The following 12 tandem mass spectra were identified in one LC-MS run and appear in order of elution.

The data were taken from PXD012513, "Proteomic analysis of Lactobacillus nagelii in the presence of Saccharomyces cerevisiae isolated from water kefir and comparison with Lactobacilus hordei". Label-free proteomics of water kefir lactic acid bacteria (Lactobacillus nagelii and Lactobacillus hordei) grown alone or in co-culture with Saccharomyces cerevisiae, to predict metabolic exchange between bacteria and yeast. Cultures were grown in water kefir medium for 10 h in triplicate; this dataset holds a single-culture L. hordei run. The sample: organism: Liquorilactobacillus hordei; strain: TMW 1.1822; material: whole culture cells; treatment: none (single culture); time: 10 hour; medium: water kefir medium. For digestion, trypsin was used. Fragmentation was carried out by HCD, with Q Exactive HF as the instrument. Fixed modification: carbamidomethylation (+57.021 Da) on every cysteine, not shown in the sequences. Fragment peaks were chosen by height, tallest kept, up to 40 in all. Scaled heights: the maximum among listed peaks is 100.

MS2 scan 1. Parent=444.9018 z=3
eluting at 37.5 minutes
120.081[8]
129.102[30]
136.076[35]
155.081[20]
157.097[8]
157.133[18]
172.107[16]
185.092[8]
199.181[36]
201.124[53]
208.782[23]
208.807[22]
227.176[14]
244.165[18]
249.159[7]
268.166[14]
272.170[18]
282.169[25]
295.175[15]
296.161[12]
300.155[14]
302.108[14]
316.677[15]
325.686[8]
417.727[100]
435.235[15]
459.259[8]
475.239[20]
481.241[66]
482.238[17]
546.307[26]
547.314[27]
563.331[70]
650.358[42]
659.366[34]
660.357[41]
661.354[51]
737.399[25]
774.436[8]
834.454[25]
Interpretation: QALADPSSPYRK
Probability correct: 0.90
Mods: none
Monoisotopic mass: 1331.6834 Da
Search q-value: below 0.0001
Fragment assignments: y(1)-H2O = 129.102, Imm-Y = 136.076, int(PS-CO) = 157.097, a(2) = 172.107, int(PS) = 185.092, y(4)^2 = 282.169, b(3)-H2O = 295.175, b(3)-NH3 = 296.161, int(LAD) = 300.155, y(5)-H2O^2 = 316.677, y(5)^2 = 325.686, y(7)^2 = 417.727, y(8)^2 = 475.239, b(5)-H2O = 481.241, y(4)-NH3 = 546.307, y(4) = 563.331, y(5) = 650.358, y(6) = 737.399, y(7) = 834.454

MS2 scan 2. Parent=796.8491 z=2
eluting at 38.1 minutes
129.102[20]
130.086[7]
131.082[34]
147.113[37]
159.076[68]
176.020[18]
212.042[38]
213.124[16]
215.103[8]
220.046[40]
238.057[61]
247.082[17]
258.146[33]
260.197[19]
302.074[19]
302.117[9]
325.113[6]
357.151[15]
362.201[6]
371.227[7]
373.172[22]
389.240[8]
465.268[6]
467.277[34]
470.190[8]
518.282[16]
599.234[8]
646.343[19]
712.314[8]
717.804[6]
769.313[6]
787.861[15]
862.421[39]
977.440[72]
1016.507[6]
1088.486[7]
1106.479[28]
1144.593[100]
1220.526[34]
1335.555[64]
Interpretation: SAVDNEDSEQEELK
Probability correct: 0.99
Mods: none
Monoisotopic mass: 1591.6849 Da
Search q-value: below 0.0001
Fragment assignments: y(1)-H2O = 129.102, y(1)-NH3 = 130.086, a(2) = 131.082, y(1) = 147.113, b(2) = 159.076, int(VD) = 215.103, b(3) = 258.146, y(2) = 260.197, y(3)-H2O = 371.227, b(4) = 373.172, y(3) = 389.240, b(5)-NH3 = 470.190, y(4) = 518.282, b(6)-NH3 = 599.234, y(5) = 646.343, y(7) = 862.421, y(8) = 977.440, y(9) = 1106.479, y(10) = 1220.526, y(11) = 1335.555

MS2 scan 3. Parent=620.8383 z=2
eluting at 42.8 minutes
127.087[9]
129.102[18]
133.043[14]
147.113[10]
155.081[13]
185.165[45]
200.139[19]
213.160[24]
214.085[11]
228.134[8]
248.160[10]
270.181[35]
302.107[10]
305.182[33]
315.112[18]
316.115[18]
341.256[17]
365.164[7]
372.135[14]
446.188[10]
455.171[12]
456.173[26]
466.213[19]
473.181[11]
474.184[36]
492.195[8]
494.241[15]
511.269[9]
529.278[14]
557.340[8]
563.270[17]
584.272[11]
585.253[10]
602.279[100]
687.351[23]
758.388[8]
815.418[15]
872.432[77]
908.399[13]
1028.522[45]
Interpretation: VIGVGGAGGNAVNR
Probability correct: 0.90
Mods: none
Monoisotopic mass: 1239.6684 Da
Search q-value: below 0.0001
Fragment assignments: a(2) = 185.165, b(2) = 213.160, b(3) = 270.181, y(7) = 687.351, y(8) = 758.388, y(9) = 815.418, y(10) = 872.432, y(12) = 1028.522

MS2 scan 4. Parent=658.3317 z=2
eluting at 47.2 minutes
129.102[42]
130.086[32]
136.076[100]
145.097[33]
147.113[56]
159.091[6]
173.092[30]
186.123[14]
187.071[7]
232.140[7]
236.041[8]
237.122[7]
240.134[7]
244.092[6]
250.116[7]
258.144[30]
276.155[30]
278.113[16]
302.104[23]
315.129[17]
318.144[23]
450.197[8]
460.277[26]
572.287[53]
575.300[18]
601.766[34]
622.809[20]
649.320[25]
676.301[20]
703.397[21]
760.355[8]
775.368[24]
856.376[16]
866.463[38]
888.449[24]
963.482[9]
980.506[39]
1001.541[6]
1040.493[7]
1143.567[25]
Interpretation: GEGAILVSNEGNR
Probability correct: 0.90
Mods: none
Monoisotopic mass: 1314.6528 Da
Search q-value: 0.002
Fragment assignments: b(2) = 187.071, b(3) = 244.092, b(4) = 315.129, y(6) = 676.301, y(7) = 775.368, y(8) = 888.449, y(9) = 1001.541

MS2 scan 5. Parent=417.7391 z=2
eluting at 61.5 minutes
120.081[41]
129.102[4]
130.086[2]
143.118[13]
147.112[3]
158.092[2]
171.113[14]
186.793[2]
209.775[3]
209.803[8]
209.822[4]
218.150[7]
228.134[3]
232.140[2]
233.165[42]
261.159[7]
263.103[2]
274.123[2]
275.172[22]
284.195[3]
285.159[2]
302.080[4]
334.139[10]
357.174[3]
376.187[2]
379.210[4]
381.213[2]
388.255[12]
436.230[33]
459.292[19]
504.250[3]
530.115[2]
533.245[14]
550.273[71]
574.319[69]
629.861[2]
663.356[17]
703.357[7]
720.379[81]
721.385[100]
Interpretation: IFDALGAK
Probability correct: 0.99
Mods: none
Monoisotopic mass: 833.4647 Da
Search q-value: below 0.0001
Fragment assignments: Imm-F = 120.081, y(1)-H2O = 129.102, y(1)-NH3 = 130.086, int(LG-CO) = 143.118, y(1) = 147.112, int(LG) = 171.113, y(2) = 218.150, a(2) = 233.165, b(2) = 261.159, int(FD) = 263.103, y(3) = 275.172, int(FDA) = 334.139, int(DALG) = 357.174, b(3) = 376.187, y(4) = 388.255, y(5) = 459.292, y(6) = 574.319, y(7) = 721.385

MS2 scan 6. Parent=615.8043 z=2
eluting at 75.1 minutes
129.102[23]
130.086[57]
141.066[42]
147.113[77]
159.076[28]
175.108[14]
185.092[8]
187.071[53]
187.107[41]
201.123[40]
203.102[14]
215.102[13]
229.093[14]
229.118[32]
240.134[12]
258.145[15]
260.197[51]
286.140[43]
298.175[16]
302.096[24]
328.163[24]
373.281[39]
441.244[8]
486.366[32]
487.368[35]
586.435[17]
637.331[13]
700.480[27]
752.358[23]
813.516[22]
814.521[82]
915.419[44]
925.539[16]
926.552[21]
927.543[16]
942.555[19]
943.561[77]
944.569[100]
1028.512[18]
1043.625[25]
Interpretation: TTIYDFEVSR
Probability correct: 0.90
Mods: none
Monoisotopic mass: 1229.5928 Da
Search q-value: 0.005
Fragment assignments: a(2) = 175.108, b(2)-H2O = 185.092, b(2) = 203.102, b(3)-H2O = 298.175, y(5) = 637.331, y(6) = 752.358, y(7) = 915.419, y(8) = 1028.512
Further peaks fit a co-eluting peptide: ADVENNVLLIK/2 at m/z 614.35, with y(1) = 147.113, b(2) = 187.071, y(2) = 260.197, b(3) = 286.140, y(3) = 373.281, y(4) = 486.366, y(7) = 813.516

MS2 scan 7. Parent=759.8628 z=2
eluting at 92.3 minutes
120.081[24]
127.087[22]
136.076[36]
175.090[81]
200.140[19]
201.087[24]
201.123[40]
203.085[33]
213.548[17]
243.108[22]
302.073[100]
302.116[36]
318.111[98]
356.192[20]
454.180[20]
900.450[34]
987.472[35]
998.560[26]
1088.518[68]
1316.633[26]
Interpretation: AMDITSYLDYAQK
Probability correct: 0.90
Mods: none
Monoisotopic mass: 1517.7072 Da
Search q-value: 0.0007
Fragment assignments: Imm-Y = 136.076, a(2) = 175.090, b(2) = 203.085, b(3) = 318.111, y(7) = 900.450, y(8) = 987.472, y(9) = 1088.518, y(11) = 1316.633

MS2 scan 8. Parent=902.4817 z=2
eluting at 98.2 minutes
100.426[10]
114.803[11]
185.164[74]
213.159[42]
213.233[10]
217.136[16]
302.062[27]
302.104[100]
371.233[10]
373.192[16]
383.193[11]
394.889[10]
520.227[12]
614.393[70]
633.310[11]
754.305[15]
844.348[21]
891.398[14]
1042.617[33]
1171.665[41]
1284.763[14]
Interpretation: MIQM[Oxidation]LEESVLPIASVK
Probability correct: 0.90
Mods: oxidation on M4
Monoisotopic mass: 1802.9522 Da
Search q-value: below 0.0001
Fragment assignments: int(VL-CO) = 185.164, int(VL) = 213.159, a(2) = 217.136, int(IASV) = 371.233, b(3) = 373.192, b(4) = 520.227, y(6) = 614.393, b(5) = 633.310, b(7) = 891.398, y(10) = 1042.617, y(11) = 1171.665, y(12) = 1284.763

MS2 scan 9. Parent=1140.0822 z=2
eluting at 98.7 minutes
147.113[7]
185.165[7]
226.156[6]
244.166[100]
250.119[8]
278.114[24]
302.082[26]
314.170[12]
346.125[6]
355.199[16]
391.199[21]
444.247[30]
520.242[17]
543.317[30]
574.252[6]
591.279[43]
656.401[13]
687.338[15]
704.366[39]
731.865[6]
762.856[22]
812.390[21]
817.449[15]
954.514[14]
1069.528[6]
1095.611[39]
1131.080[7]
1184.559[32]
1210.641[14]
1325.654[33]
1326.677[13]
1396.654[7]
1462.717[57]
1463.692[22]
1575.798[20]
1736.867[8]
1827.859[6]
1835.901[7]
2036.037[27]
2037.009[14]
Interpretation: NYIEALIHDDPDQVIVAEPK
Probability correct: 0.99
Mods: none
Monoisotopic mass: 2278.1481 Da
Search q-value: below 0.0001
Fragment assignments: y(1) = 147.113, y(2)-H2O = 226.156, y(2) = 244.166, a(2) = 250.119, b(2) = 278.114, int(IEA) = 314.170, y(3)-H2O = 355.199, b(3) = 391.199, y(4) = 444.247, b(4) = 520.242, y(5) = 543.317, b(5)-NH3 = 574.252, b(5) = 591.279, y(6) = 656.401, b(6)-NH3 = 687.338, b(6) = 704.366, y(13)^2 = 731.865, b(13)^2 = 762.856, b(14)^2 = 812.390, b(7) = 817.449, b(8) = 954.514, b(9) = 1069.528, y(10) = 1095.611, precursor-H2O^2 = 1131.080, b(10) = 1184.559, y(11) = 1210.641, y(12) = 1325.654, b(12) = 1396.654, y(13) = 1462.717, y(14) = 1575.798, b(15) = 1736.867, b(16) = 1835.901, b(18) = 2036.037

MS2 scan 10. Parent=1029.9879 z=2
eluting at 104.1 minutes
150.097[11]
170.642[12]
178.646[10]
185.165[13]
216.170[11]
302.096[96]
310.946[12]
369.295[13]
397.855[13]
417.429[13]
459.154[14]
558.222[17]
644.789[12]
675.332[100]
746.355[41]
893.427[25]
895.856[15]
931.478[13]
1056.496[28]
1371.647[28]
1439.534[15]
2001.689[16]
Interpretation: QMTDVLSDLYFAPTDQSK
Probability correct: 0.90
Mods: none
Monoisotopic mass: 2057.9616 Da
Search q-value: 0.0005
Fragment assignments: b(4)-NH3 = 459.154, b(5)-NH3 = 558.222, y(6) = 675.332, y(7) = 746.355, y(8) = 893.427, y(9) = 1056.496, y(12) = 1371.647

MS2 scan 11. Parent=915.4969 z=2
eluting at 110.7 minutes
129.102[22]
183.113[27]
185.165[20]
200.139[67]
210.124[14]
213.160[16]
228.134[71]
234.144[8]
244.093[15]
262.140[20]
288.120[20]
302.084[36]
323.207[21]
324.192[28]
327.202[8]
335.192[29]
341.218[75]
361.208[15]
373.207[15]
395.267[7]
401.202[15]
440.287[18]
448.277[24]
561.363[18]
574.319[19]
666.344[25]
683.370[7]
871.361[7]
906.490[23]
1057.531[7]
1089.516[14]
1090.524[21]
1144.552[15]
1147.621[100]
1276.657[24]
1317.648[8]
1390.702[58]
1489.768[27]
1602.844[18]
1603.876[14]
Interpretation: QVLVNEPNMMLLLTSK
Probability correct: 0.99
Mods: none
Monoisotopic mass: 1828.9791 Da
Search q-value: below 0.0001
Fragment assignments: y(1)-H2O = 129.102, int(VL-CO) = 185.165, a(2) = 200.139, b(2)-H2O = 210.124, int(VL) = 213.160, b(2) = 228.134, y(2) = 234.144, int(NE) = 244.093, b(3)-H2O = 323.207, b(3)-NH3 = 324.192, int(LVN) = 327.202, y(3) = 335.192, b(3) = 341.218, b(4) = 440.287, y(4) = 448.277, y(5) = 561.363, y(10)^2 = 574.319, b(6)-NH3 = 666.344, b(6) = 683.370, precursor-H2O^2 = 906.490, y(10) = 1147.621, y(11) = 1276.657, y(12) = 1390.702, y(13) = 1489.768, y(14) = 1602.844
Further peaks fit a co-eluting peptide: ATDIKPSGTGESPLANLDDWVNVVDK/3 at m/z 914.46, with y(2) = 262.140, b(3) = 288.120, y(3) = 361.208, b(4) = 401.202, y(9) = 1089.516, b(12) = 1144.552

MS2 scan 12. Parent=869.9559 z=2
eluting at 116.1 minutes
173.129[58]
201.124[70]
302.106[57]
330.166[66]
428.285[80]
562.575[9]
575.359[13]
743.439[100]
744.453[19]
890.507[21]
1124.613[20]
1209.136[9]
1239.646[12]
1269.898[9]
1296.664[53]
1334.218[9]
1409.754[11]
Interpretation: SLELGDYAFPAFPLAK
Probability correct: 0.99
Mods: none
Monoisotopic mass: 1737.8978 Da
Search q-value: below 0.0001
Fragment assignments: a(2) = 173.129, b(2) = 201.124, b(3) = 330.166, y(4) = 428.285, y(5) = 575.359, y(7) = 743.439, y(8) = 890.507, y(10) = 1124.613, y(11) = 1239.646, y(12) = 1296.664, y(13) = 1409.754